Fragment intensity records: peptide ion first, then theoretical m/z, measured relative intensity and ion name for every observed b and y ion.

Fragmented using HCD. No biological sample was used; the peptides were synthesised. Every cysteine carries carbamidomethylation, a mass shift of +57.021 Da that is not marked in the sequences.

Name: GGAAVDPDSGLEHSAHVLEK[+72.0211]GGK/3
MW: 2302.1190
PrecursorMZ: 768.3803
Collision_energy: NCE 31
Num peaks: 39
115.050 3 b2
131.081 1 y3²⁺
147.113 4 y1
186.087 84 b3
204.134 4 y2
231.140 1 y4²⁺
257.124 100 b4
261.156 16 y3
356.193 20 b5
461.272 19 y4
470.267 2 y8²⁺
471.220 9 b6
549.301 1 y10²⁺
568.273 4 b7
590.314 13 y5
603.773 1 b13²⁺
617.831 2 y11²⁺
647.289 1 b14²⁺
683.299 1 b8
703.398 16 y6
767.405 10 y14²⁺
802.467 7 y7
810.921 31 y15²⁺
827.353 1 b10
868.434 13 y16²⁺
916.961 97 y17²⁺
939.526 8 y8
974.474 55 y18²⁺
1010.563 3 y9
1024.008 18 y19²⁺
1050.503 3 b21²⁺
1059.527 4 y20²⁺
1079.014 1 b22²⁺
1097.595 10 y10
1234.654 8 y11
1363.696 4 y12
1476.781 1 y13
1533.802 1 y14
1620.834 1 y15

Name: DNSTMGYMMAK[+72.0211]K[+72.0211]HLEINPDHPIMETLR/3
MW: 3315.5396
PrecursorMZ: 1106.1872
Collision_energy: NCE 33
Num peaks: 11
175.119 53 y1
230.077 100 b2
288.203 10 y2
317.109 33 b3
389.251 27 y3
418.157 17 b4
430.239 7 y7²⁺
518.293 17 y4
606.219 7 b6
1274.640 14 y20²⁺
1384.682 18 y22²⁺

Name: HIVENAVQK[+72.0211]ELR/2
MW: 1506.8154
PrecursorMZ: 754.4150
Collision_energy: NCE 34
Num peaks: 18
175.119 16 y1
251.150 42 b2
288.203 6 y2
350.219 7 b3
417.246 2 y3
479.261 4 b4
593.304 2 b5
617.362 3 y4
664.341 3 b6
745.420 6 y5
763.410 1 b7
844.489 10 y6
891.468 2 b8
915.526 6 y7
1029.569 17 y8
1158.611 26 y9
1257.680 100 y10
1370.764 20 y11

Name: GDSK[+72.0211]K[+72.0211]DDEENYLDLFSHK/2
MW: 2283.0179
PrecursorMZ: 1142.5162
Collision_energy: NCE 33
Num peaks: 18
147.113 26 y1
173.056 31 b2
260.088 14 b3
284.172 82 y2
371.204 100 y3
460.204 42 b4
518.272 78 y4
631.356 72 y5
660.320 28 b5
746.383 90 y6
859.467 57 y7
1022.531 38 y8
1136.573 64 y9
1265.616 55 y10
1394.659 32 y11
1509.686 45 y12
1624.713 87 y13
1824.829 29 y14

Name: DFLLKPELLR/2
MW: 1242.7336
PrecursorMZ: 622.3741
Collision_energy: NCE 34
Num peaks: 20
175.119 11 y1
263.103 57 b2
288.203 2 y2
314.195 2 y5²⁺
376.187 35 b3
378.242 8 y6²⁺
401.287 6 y3
434.784 2 y7²⁺
489.271 3 b4
491.326 6 y8²⁺
530.330 2 y4
564.861 6 y9²⁺
627.382 100 y5
714.419 1 b6
755.477 47 y6
843.461 1 b7
868.561 40 y7
956.545 1 b8
981.646 12 y8
1069.629 1 b9

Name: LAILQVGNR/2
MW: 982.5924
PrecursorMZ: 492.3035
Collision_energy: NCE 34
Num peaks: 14
175.119 20 y1
185.128 43 b2
287.159 1 y5²⁺
289.162 2 y2
298.213 21 b3
343.701 1 y6²⁺
346.183 27 y3
411.297 2 b4
445.252 41 y4
539.355 1 b5
573.310 71 y5
686.394 100 y6
799.478 53 y7
870.516 28 y8

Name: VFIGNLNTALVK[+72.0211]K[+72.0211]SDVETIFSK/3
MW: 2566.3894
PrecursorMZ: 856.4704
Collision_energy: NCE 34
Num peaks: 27
147.113 22 y1
234.145 41 y2
247.144 53 b2
298.176 3 y5²⁺
360.228 4 b3
381.213 81 y3
417.250 2 b4
494.297 21 y4
531.293 8 b5
595.345 32 y5
613.319 8 y10²⁺
644.377 10 b6
713.377 12 y11²⁺
724.388 27 y6
758.420 4 b7
819.453 3 y13²⁺
823.456 25 y7
859.467 7 b8
930.504 22 b9
938.483 33 y8
1025.515 100 y9
1043.588 17 b10
1142.657 12 b11
1225.631 64 y10
1342.773 6 b12
1425.747 32 y11
1524.816 11 y12

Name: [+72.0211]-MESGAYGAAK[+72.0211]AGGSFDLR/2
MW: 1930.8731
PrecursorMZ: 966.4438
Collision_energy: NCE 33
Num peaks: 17
175.119 21 y1
288.203 69 y2
403.230 9 y3
550.298 6 y4
637.330 7 y5
694.352 16 y6
751.373 71 y7
822.410 83 y8
1022.527 45 y9
1093.564 59 y10
1164.601 23 y11
1221.622 100 y12
1384.686 47 y13
1455.723 7 y14
1512.744 18 y15
1599.776 3 y16
1728.819 4 y17

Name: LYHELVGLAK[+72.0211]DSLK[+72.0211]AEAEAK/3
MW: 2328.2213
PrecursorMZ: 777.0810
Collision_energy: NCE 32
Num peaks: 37
147.113 57 y1
218.150 46 y2
274.140 5 y5²⁺
277.155 8 b2
328.674 3 b5²⁺
347.193 17 y3
409.716 14 y7²⁺
414.214 19 b3
418.230 27 y4
466.258 18 y8²⁺
509.774 4 y9²⁺
543.256 47 b4
547.272 35 y5
598.837 12 b10²⁺
618.309 100 y6
656.340 47 b5
656.351 47 b11²⁺
667.346 7 y11²⁺
699.867 6 b12²⁺
755.409 47 b6
756.409 19 b13²⁺
812.430 30 b7
818.425 87 y7
856.467 20 b14²⁺
925.514 41 b8
931.509 30 y8
996.551 83 b9
1018.542 48 y9
1056.547 3 b18²⁺
1133.568 61 y10
1196.667 2 b10
1311.694 1 b11
1333.685 17 y11
1398.726 8 b12
1404.722 7 y12
1511.810 6 b13
1711.927 4 b14

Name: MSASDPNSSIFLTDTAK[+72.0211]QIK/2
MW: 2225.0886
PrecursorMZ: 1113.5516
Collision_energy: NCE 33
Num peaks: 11
147.113 81 y1
219.080 100 b2
260.197 40 y2
388.255 57 y3
492.176 57 b5
588.372 45 y4
760.456 60 y6
875.483 69 y7
976.531 70 y8
1089.615 37 y9
1236.683 78 y10

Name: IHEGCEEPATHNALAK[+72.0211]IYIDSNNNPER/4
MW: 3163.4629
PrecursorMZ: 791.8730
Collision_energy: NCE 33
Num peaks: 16
175.119 10 y1
251.150 26 b2
304.162 2 y2
380.193 12 b3
401.214 29 y3
437.214 2 b4
515.257 13 y4
611.278 3 y10²⁺
629.300 14 y5
743.343 15 y6
830.375 45 y7
945.402 100 y8
1058.486 49 y9
1221.549 35 y10
1261.527 6 b11
1334.634 6 y11

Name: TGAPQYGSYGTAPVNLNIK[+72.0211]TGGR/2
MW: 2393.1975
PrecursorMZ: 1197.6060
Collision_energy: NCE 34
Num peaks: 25
159.076 5 b2
175.119 10 y1
230.114 4 b3
232.140 3 y2
289.162 10 y3
327.166 3 b4
390.210 17 y4
455.225 7 b5
590.326 20 y5
618.288 5 b6
675.310 2 b7
703.410 9 y6
817.453 16 y7
925.405 5 b9
930.537 9 y8
1044.580 18 y9
1143.648 5 y10
1240.701 100 y11
1311.738 28 y12
1412.786 14 y13
1469.807 49 y14
1632.870 19 y15
1719.902 12 y16
1776.924 24 y17
1939.987 12 y18

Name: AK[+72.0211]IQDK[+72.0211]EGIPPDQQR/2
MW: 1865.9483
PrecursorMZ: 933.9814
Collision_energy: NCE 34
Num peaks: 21
175.119 3 y1
272.160 20 b2
303.178 1 y2
385.245 6 b3
431.236 13 y3
513.303 1 b4
546.263 3 y4
628.330 2 b5
643.316 5 y5
740.369 100 y6
828.446 2 b6
853.453 2 y7
910.474 14 y8
957.489 1 b7
1014.510 3 b8
1039.517 8 y9
1127.594 1 b9
1239.633 6 y10
1354.660 8 y11
1482.718 7 y12
1595.802 4 y13